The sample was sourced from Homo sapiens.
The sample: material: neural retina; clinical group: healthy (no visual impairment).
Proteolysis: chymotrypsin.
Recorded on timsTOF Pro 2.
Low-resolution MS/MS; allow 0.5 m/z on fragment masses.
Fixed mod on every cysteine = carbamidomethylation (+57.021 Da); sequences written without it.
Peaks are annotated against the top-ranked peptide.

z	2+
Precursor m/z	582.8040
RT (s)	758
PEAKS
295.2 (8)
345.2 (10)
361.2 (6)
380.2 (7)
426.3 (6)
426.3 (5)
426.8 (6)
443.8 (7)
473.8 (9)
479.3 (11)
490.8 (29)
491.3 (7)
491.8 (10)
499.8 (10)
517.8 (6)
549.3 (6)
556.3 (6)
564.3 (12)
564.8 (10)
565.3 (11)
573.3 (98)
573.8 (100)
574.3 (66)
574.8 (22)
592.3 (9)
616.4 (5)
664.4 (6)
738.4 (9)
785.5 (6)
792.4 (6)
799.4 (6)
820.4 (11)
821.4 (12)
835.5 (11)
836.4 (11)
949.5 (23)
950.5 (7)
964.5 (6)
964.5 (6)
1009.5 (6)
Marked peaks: 380.2 (y3), 479.3 (y4), 592.3 (y5), 820.4 (y7), 949.5 (y8), 345.2 (b3), 573.3 (b5), 785.5 (b7), 1009.5 (b9), 556.3 (b5-NH3), 573.8 (precursor-H2O++), 950.5 (y8 iso1)
Sequence: SKELDLVSHH
Confidence: 0.99
Mods: none
Source protein: Nucleobindin-2 (NUCB2, P80303)
Residues: 89-98
Species: Homo sapiens
Termini: one end was not made by the enzyme
Order not fixed by the main ion series: S1-K2, L4-D5, S8-H9